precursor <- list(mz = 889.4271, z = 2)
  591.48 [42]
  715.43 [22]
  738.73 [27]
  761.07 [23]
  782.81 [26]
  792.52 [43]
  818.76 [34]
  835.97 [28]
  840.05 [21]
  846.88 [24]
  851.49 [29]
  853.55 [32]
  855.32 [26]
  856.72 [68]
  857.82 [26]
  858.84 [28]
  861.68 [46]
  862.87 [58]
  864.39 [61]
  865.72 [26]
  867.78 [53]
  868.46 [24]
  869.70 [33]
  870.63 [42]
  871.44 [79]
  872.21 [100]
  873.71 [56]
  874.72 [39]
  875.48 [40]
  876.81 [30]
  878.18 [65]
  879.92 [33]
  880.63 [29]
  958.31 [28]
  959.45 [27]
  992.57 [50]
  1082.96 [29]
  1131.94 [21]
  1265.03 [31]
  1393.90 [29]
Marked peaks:
873.71 b9
992.57 y10
591.48 y5
874.72 b9 isotope
818.76 y8
1265.03 y13
880.63 p-H2O^2
1393.90 y14
782.81 y16^2
715.43 b7
Ranked matches:
1) DVAVENSASSGAVIEDSK (almost certain, 99%)
Modified residues: none | Formula: C72H120N20O32 | Error: +1.1 ppm | Matched intensity: 23% | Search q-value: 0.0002 | Residues whose order the peaks leave open: D1-V2, A3-V4, N6-S7, G11-V13, I14-K18

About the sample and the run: Organism(s): Selaginella moellendorffii. Experimental condition: run type: fraction series; material: green tissue; extract: native protein extract, size exclusion chromatography; fraction: SEC fraction 04. Peptides were produced with trypsin as the protease. MS used: Orbitrap Fusion Lumos. Fragments were measured at unit resolution, so match them within 0.5 m/z.